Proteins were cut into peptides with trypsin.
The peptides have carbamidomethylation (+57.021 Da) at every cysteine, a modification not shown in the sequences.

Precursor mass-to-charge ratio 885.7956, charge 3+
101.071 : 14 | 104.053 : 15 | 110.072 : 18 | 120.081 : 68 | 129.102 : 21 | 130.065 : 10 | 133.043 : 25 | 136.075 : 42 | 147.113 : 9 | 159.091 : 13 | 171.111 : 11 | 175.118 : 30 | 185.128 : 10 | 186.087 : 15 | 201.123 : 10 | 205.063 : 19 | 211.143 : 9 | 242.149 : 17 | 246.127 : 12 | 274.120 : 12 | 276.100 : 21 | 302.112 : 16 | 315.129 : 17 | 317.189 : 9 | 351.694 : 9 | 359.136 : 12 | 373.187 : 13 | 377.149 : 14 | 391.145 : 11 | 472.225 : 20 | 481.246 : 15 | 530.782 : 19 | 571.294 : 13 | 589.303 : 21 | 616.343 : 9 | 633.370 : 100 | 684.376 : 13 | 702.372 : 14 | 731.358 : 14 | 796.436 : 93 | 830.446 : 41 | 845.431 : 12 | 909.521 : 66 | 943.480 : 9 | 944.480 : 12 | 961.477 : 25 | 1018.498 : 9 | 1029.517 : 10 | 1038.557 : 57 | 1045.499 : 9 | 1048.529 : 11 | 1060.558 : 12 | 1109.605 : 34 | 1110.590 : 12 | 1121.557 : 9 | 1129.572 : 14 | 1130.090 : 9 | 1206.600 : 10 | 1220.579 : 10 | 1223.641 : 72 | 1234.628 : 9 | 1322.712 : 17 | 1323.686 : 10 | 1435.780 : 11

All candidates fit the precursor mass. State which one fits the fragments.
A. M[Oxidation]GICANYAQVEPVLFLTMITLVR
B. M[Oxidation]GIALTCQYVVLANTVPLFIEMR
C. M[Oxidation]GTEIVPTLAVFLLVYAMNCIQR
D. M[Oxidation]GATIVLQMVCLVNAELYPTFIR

Option D.

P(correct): 0.99
Explained peaks: 101.071 imm(Q), 104.053 imm(M), 120.081 imm(F), 133.043 imm(C(cam)), 136.075 imm(Y), 175.118 y1, 186.087 int. NA, 205.063 b2, 242.149 int. LQ, 246.127 int. CL-CO, 274.120 int. CL, 276.100 b3, 315.129 int. NAE, 317.189 y5 2+, 359.136 b4-H2O, 373.187 int. LQM, 377.149 b4, 391.145 int. MVC, 472.225 b5-H2O, 571.294 b6-H2O, 589.303 b6, 616.343 y5-NH3, 633.370 y5, 684.376 b7-H2O, 702.372 b7, 796.436 y6, 830.446 b8, 909.521 y7, 943.480 b9-H2O, 961.477 b9, 1038.557 y8, 1060.558 b10, 1109.605 y9, 1206.600 y10-NH3, 1220.579 b11, 1223.641 y10, 1322.712 y11, 1435.780 y12